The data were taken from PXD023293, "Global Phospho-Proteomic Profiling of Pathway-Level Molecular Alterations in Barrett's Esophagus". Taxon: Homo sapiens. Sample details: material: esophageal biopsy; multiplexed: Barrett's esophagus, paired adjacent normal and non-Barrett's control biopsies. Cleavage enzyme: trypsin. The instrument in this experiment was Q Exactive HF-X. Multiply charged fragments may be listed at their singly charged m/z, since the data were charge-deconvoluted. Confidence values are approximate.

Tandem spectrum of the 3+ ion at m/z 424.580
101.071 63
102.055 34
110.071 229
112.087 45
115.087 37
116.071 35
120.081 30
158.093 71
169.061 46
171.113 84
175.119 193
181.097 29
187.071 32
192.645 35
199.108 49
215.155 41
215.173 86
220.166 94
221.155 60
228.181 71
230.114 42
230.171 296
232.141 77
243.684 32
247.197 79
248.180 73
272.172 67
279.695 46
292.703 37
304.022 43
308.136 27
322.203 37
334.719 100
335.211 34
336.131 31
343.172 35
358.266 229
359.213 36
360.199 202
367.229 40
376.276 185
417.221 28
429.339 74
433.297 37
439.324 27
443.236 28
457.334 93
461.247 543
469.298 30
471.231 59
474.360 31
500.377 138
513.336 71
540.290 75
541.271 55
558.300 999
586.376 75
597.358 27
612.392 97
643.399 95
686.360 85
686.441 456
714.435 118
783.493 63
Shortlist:
- [+229.1629]-KVEGAPTQGR - likely
- K[+229.1629]VEGAPTQGR - unlikely
The fragments leave the site open.
Source protein: Ribosome-binding protein 1 (RRBP1, Q9P2E9)
Position in protein: 281-290
Organism: Homo sapiens
Precursor neutral mass: 1270.718 Da
Fragment assignments, assuming the first:
558.300	y5
461.247	y4
686.441	a5
230.171	cleaved tag
358.266	b1
360.199	y3
175.119	y1
714.435	b5
643.399	b4
220.166	b2-18^2
457.334	b2
686.360	y7
171.113	int PT-28
232.141	y2
540.290	y5-18
586.376	b3
429.339	a2
158.093	y1-17
101.071	imm. Q
541.271	y5-17
199.108	int PT
169.061	int EG-18
112.087	imm. R-17
230.114	int TQ
322.203	b4^2
343.172	y3-17
102.055	imm. E
187.071	int EG
181.097	int PT-18
443.236	y4-18
439.324	b2-18